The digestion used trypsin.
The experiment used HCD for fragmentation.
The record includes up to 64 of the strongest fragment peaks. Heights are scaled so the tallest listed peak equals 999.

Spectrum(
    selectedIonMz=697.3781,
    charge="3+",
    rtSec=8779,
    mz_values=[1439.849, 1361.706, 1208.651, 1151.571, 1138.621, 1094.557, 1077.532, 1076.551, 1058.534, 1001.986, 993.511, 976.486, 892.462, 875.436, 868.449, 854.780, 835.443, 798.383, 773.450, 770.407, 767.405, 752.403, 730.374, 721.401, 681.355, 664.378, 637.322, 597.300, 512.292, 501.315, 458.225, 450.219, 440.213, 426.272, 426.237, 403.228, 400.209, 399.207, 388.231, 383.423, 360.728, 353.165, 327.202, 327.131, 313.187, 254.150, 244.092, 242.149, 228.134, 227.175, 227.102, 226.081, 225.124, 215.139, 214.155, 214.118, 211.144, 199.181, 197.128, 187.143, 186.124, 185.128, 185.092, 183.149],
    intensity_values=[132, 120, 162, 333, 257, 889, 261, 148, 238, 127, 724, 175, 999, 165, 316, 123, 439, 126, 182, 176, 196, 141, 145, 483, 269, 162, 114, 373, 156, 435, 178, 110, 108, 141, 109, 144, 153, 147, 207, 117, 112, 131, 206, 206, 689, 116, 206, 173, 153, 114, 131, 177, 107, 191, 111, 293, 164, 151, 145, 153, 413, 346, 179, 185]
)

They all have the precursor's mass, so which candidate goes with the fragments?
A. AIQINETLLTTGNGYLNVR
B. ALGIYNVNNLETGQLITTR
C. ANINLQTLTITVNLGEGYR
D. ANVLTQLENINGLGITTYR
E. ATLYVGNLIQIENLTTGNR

The answer is A.

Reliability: confident
Fragment assignments: b2 (185.128) | internal-NV-CO (186.124) | internal-TL-CO (187.143) | internal-TL-H2O (197.128) | internal-LL-CO (199.181) | internal-NV (214.118) | internal-IQ-CO (214.155) | internal-TL (215.139) | internal-NE-H2O (226.081) | internal-LL (227.175) | internal-IN (228.134) | internal-IQ (242.149) | internal-NE (244.092) | b3 (313.187) | internal-LNV (327.202) | y3 (388.231) | b4 (426.272) | internal-INET (458.225) | y4 (501.315) | y5 (664.378) | y6 (721.401) | y14-NH3(2+) (767.405) | b7 (770.407) | y7 (835.443) | y8-NH3 (875.436) | y8 (892.462) | y9-NH3 (976.486) | y9 (993.511) | y10-H2O (1076.551) | y10-NH3 (1077.532) | y10 (1094.557)